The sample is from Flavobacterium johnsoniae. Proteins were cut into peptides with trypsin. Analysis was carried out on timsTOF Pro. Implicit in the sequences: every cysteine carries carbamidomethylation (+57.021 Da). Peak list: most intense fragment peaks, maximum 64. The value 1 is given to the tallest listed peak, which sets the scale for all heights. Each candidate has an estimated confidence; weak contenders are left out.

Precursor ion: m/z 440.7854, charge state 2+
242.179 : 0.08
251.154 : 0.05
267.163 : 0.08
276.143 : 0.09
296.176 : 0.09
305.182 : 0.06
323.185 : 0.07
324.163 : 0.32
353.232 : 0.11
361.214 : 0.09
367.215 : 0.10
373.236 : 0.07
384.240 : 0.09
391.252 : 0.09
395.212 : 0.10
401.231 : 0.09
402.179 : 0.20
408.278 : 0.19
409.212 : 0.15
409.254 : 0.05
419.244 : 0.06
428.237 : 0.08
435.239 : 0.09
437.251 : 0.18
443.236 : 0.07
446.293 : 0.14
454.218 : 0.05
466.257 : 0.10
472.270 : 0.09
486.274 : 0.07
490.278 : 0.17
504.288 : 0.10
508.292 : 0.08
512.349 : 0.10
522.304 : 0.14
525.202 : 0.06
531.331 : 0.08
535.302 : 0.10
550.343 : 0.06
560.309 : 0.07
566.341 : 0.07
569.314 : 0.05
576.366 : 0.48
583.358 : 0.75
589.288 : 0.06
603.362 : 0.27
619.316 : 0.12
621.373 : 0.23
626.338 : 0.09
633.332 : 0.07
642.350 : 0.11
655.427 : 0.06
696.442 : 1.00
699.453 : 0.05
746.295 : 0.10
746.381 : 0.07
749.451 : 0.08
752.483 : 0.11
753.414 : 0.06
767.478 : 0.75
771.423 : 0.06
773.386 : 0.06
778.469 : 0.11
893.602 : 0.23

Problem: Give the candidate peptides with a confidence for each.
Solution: IAIHSVIK
P(correct): 99%
Competing matches: none

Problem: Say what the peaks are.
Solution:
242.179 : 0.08 ?
251.154 : 0.05 ?
267.163 : 0.08 ?
276.143 : 0.09 ?
296.176 : 0.09 ?
305.182 : 0.06 ?
323.185 : 0.07 ?
324.163 : 0.32 ?
353.232 : 0.11 ?
361.214 : 0.09 ?
367.215 : 0.10 ?
373.236 : 0.07 ?
384.240 : 0.09 y7++
391.252 : 0.09 ?
395.212 : 0.10 ?
401.231 : 0.09 ?
402.179 : 0.20 ?
408.278 : 0.19 ?
409.212 : 0.15 ?
409.254 : 0.05 ?
419.244 : 0.06 ?
428.237 : 0.08 ?
435.239 : 0.09 ?
437.251 : 0.18 int(IHSV)
443.236 : 0.07 ?
446.293 : 0.14 y4
454.218 : 0.05 ?
466.257 : 0.10 ?
472.270 : 0.09 ?
486.274 : 0.07 ?
490.278 : 0.17 ?
504.288 : 0.10 b5-H2O
508.292 : 0.08 ?
512.349 : 0.10 ?
522.304 : 0.14 b5
525.202 : 0.06 ?
531.331 : 0.08 ?
535.302 : 0.10 ?
550.343 : 0.06 ?
560.309 : 0.07 ?
566.341 : 0.07 ?
569.314 : 0.05 ?
576.366 : 0.48 ?
583.358 : 0.75 y5
589.288 : 0.06 ?
603.362 : 0.27 b6-H2O
619.316 : 0.12 ?
621.373 : 0.23 b6
626.338 : 0.09 ?
633.332 : 0.07 ?
642.350 : 0.11 ?
655.427 : 0.06 ?
696.442 : 1.00 y6
699.453 : 0.05 ?
746.295 : 0.10 ?
746.381 : 0.07 ?
749.451 : 0.08 ?
752.483 : 0.11 ?
753.414 : 0.06 ?
767.478 : 0.75 y7
771.423 : 0.06 ?
773.386 : 0.06 ?
778.469 : 0.11 ?
893.602 : 0.23 ?

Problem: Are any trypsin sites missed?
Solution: None.

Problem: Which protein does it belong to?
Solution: AsmA protein (SAMN05444388_104405, A0A1M5N355), residues 976 to 983.

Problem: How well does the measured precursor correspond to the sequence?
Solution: Expected m/z 440.7844; deviation +2.3 ppm.

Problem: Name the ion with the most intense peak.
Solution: The peak at m/z 696.442 comes from y6, that is, the last 6 residues (IHSVIK), charge 1+.